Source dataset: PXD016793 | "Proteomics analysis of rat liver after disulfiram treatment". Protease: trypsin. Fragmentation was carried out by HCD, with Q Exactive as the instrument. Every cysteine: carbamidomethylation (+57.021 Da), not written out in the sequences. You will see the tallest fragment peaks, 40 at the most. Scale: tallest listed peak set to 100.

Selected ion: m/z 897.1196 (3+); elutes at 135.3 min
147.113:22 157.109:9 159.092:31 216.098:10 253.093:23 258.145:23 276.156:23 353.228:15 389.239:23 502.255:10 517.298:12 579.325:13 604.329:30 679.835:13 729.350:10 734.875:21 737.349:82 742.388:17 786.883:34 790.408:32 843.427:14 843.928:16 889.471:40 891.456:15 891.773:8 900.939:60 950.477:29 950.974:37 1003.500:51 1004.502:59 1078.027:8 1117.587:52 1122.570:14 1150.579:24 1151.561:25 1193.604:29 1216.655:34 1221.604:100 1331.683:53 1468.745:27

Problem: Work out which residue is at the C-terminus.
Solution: Lysine, written K.

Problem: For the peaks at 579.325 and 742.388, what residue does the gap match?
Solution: The spacing of 163.063 matches tyrosine (Y), whose residue mass is 163.063.

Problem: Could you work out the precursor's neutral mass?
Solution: By the relation M = (m/z − 1.00728) × 3, M is 2688.337 Da.

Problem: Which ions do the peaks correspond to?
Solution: b10 (1221.60); b12(2+) (737.35); b15(2+) (900.94); y8 (1004.50); y11 (1331.68); y9 (1117.59); b8 (1003.50); b16(2+)+i (950.97); y10 (1216.66); b13(2+) (786.88); y6 (790.41); Imm-W (159.09); y5 (604.33); b16(2+) (950.48); a10 (1193.60); y12 (1468.75); y3 (389.24); y2-18 (258.15); y2 (276.16); internal-HD (253.09); y1 (147.11); y12(2+) (734.88); b6 (742.39); y14(2+) (843.93); b3 (353.23); b14(2+) (843.43); b11(2+) (679.84); b5 (579.33); y4 (517.30); internal-SQ (216.10); b8(2+) (502.26); b18-18(2+) (1078.03)

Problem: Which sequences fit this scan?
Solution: RPVPEYFNFAHDVLDVWSQLEK
How sure: confident

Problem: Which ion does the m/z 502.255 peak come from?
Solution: m/z 502.255 is assigned as b8(2+), that is, the first 8 residues (RPVPEYFN), charge 2+.

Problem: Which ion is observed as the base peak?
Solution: m/z 1221.604 represents b10, namely the first 10 residues (RPVPEYFNFA), charge 1+.

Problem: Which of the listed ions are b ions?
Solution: b3, b5, b6, b8, b10, b11, b12, b13, b14, b15 and b16.